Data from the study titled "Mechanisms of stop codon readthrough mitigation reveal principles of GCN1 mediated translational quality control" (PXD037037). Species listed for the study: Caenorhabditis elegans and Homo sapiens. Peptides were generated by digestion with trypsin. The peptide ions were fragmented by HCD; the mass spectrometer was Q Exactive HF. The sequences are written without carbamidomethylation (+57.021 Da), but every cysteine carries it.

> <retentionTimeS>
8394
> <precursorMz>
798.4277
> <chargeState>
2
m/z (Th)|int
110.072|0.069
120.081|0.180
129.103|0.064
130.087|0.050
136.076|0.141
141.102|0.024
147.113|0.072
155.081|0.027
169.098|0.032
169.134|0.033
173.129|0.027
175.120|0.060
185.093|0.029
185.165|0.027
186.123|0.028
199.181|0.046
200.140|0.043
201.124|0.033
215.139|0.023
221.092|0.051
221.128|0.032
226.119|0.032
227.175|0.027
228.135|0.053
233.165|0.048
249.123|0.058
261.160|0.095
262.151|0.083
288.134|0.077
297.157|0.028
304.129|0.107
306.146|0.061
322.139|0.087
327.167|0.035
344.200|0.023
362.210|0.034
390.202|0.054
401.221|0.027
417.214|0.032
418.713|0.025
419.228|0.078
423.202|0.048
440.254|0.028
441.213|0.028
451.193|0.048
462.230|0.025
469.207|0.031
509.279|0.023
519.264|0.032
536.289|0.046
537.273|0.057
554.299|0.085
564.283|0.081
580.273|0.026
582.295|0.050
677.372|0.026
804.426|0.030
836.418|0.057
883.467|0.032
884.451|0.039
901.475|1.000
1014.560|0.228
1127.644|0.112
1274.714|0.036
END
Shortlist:
#1 YGTFLIPTQIAESR | very high, 99%
PTMs: none | Elemental formula: C73H114N18O22 | Calculated monoisotopic mass: 1594.8355 Da | Precursor error: +3.3 ppm | Backbone bonds with an ion: 9 of 13 | Protein's organism: Caenorhabditis elegans | Observed mass: 1594.841 Da | Residues the ladder does not order: Y1-G2, T8-I10, A11-E12
Fragment ions: [(120.081, "Imm-F"), (136.076, "Imm-Y"), (175.120, "y1"), (199.181, "internal-LI-CO"), (221.092, "b2"), (221.128, "internal-TF-CO"), (227.175, "internal-LI"), (233.165, "internal-FL-CO"), (249.123, "internal-TF"), (261.160, "internal-FL"), (262.151, "y2"), (288.134, "internal-GTF-H2O"), (304.129, "b3-H2O"), (306.146, "internal-GTF"), (322.139, "b3"), (327.167, "internal-PTQ"), (344.200, "internal-TFL-H2O"), (362.210, "internal-TFL"), (419.228, "internal-GTFL"), (440.254, "internal-IPTQ"), (441.213, "a4"), (451.193, "b4-H2O"), (462.230, "y4"), (469.207, "b4"), (554.299, "a5"), (564.283, "b5-H2O"), (582.295, "b5"), (677.372, "b6-H2O"), (804.426, "y7"), (883.467, "y8-H2O"), (884.451, "y8-NH3"), (901.475, "y8"), (1014.560, "y9"), (1127.644, "y10"), (1274.714, "y11")]